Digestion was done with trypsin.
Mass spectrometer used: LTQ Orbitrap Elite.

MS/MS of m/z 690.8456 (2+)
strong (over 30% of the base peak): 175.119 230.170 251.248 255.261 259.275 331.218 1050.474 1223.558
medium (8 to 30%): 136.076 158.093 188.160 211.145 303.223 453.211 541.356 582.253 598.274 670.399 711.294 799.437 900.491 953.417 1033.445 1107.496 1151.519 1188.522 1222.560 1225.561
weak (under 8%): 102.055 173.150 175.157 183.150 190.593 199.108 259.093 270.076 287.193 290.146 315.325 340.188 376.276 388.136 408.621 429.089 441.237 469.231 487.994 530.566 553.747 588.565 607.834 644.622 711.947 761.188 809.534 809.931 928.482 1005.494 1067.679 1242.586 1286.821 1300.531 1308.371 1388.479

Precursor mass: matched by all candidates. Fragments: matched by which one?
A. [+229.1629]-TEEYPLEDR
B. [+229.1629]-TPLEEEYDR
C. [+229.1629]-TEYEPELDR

(B)
Count of matched b and y ions: 4 for A, 12 for B and 4 for C.

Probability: 0.99
Marked peaks:
175.119 → y1
290.146 → y2
453.211 → y3
582.253 → y4
711.294 → y5
953.417 → y7
1050.474 → y8
331.218 → b1
541.356 → b3
670.399 → b4
799.437 → b5
928.482 → b6
158.093 → y1-NH3
1033.445 → y8-NH3
303.223 → a1
900.491 → a6
340.188 → int(PLE)
388.136 → int(EEE)
469.231 → int(PLEE)
598.274 → int(PLEEE)
102.055 → imm E
136.076 → imm Y
230.170 → intact tag